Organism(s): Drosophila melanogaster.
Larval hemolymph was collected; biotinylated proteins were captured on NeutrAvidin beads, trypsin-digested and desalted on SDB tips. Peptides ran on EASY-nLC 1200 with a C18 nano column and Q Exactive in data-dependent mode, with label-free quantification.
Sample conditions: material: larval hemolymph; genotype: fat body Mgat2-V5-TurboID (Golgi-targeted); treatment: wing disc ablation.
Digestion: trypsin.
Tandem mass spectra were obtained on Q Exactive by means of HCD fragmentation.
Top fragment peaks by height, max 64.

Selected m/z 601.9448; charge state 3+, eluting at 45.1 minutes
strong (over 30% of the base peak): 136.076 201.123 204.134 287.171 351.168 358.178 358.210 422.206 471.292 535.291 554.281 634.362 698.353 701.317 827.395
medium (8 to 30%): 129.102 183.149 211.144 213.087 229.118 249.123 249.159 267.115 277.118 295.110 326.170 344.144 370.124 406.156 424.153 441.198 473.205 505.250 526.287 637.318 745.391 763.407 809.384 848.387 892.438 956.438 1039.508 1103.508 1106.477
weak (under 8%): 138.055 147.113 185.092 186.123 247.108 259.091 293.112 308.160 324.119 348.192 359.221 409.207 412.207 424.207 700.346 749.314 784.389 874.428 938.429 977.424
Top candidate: VEDPLM[+15.9949]FEEYIAM[+15.9949]GK - 0.99
Mods: oxidation on M6 and oxidation on M13
Elemental formula: C80H122N16O27S2
Calculated mass: 1802.8107 Da
Precursor mass error: +1.0 ppm
Backbone bonds with an ion: 13 of 14
Protein: Larval serum protein 1 alpha chain (Lsp1alpha, P11995)
Observed mass: 1802.813 Da
Order not shown by the fragments: V1-E2
Annotated peaks:
422.206	y4
554.281	b5
136.076	immonium Y
351.168	y3
701.317	b6
535.291	y5
201.123	a2
358.210	y4-CH4SO
698.353	y6
827.395	y7
204.134	y2
358.178	internal PLM[+15.9949]
471.292	y5-CH4SO
287.171	y3-CH4SO
344.144	b3
229.118	b2
277.118	internal FE
441.198	b4
473.205	internal DPLM[+15.9949]
211.144	internal PL
326.170	internal DPL
183.149	internal PL-CO
848.387	b7
249.123	internal FE-CO
526.287	a5
956.438	y8
1103.508	y9
637.318	b6-CH4SO
1039.508	y9-CH4SO
267.115	internal M[+15.9949]F-CO
424.153	internal M[+15.9949]FE
295.110	internal M[+15.9949]F
892.438	y8-CH4SO
129.102	y1-H2O
213.087	internal DP
505.250	internal PLM[+15.9949]F
809.384	y7-H2O
1106.477	b9
259.091	internal EE
977.424	b8
186.123	y2-H2O
348.192	internal YIA
784.389	b7-CH4SO
147.113	y1
293.112	internal EY
185.092	internal DP-CO
938.429	y8-H2O